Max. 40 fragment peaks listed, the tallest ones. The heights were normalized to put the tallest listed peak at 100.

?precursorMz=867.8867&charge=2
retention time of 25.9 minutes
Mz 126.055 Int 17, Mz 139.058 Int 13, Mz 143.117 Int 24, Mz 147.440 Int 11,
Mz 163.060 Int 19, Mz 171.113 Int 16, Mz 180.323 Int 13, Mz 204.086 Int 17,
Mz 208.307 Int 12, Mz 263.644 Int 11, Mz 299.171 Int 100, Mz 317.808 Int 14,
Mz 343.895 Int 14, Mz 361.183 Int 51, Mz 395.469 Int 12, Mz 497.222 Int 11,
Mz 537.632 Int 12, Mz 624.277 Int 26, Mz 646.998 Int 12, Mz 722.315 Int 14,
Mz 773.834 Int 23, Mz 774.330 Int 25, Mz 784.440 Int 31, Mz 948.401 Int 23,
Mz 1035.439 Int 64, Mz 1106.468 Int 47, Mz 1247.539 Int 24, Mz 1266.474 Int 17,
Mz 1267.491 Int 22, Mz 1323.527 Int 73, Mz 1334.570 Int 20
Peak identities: a2 143.12, b2 171.11, b3 299.17, y3 361.18, y16-H2O(2+) 773.83, y16-NH3(2+) 774.33, y10 948.40, y11 1035.44, y12 1106.47, y14 1323.53
Assignment: AVQLGC(cam)ASGGEATGDGER
Reliability: 90%
Calculated monoisotopic mass: 1733.7639 Da; Precursor mass error: -2.9 ppm; Protein match: MYND-type domain-containing protein (TGGT1_291590, S7UNV2); Position in protein: 863-880; Taxon: Toxoplasma gondii

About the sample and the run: Taxonomy: Toxoplasma gondii GT1. Digest: trypsin. Data acquired on Q Exactive Plus.